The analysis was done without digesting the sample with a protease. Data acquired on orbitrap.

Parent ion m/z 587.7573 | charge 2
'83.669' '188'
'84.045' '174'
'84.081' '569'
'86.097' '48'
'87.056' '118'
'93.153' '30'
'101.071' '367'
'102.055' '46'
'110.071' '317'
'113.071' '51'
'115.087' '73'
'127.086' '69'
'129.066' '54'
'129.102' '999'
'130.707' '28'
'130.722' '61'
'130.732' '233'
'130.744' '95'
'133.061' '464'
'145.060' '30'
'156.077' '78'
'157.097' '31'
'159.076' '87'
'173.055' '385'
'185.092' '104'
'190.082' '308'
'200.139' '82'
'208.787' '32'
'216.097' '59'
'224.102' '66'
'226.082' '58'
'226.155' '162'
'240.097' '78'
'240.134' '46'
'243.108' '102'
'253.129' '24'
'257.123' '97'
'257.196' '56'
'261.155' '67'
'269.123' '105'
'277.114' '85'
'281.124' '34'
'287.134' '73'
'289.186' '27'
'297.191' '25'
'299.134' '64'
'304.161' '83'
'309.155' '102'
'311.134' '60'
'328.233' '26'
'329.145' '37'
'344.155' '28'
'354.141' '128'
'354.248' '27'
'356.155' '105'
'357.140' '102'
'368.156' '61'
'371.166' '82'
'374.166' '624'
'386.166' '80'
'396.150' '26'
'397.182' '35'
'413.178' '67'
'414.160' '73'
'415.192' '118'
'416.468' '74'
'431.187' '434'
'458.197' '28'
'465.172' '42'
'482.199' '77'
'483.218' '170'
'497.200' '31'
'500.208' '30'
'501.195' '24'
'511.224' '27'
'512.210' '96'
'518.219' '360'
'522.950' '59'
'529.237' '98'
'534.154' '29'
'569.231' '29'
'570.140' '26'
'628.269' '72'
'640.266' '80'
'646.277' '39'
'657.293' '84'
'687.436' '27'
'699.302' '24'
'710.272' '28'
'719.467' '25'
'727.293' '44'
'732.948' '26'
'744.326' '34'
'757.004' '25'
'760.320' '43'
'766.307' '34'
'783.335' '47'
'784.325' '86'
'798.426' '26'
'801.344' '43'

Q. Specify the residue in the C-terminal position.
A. Asparagine, N.

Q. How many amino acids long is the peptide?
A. Residues: 12.

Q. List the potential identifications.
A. ASQQNQSGPSGN [confident, 99%]

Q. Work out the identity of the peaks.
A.
m/z 84.05: Q-NH3 immonium
m/z 87.06: N immonium
m/z 101.07: Q immonium
m/z 133.06: y1
m/z 145.06: int. SG
m/z 157.10: int. PS-CO
m/z 159.08: b2
m/z 173.06: y2-NH3
m/z 185.09: int. PS
m/z 190.08: y2
m/z 216.10: int. SQ
m/z 243.11: int. QN
m/z 257.12: int. QQ
m/z 269.12: b3-H2O
m/z 277.11: y3
m/z 287.13: b3
m/z 299.13: int. GPSG
m/z 329.15: int. SGPS
m/z 344.16: int. SQQ
m/z 356.16: y4-H2O
m/z 357.14: y4-NH3
m/z 371.17: int. QQN
m/z 374.17: y4
m/z 397.18: b4-H2O
m/z 413.18: y5-H2O
m/z 414.16: y5-NH3
m/z 415.19: b4
m/z 431.19: y5
m/z 458.20: int. SQQN
m/z 500.21: y6-H2O
m/z 501.20: y6-NH3
m/z 511.22: b5-H2O
m/z 512.21: b5-NH3
m/z 518.22: y6
m/z 529.24: b5
m/z 628.27: y7-H2O
m/z 640.27: b6-NH3
m/z 646.28: y7
m/z 657.29: b6
m/z 727.29: b7-NH3
m/z 744.33: b7
m/z 760.32: y8
m/z 783.34: b8-H2O
m/z 784.33: b8-NH3
m/z 801.34: b8

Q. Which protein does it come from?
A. TAR DNA-binding protein 43 (TARDBP, Q13148), residues 341 to 352.

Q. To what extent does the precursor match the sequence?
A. Calculated m/z 587.7578 implies an error of -0.8 ppm.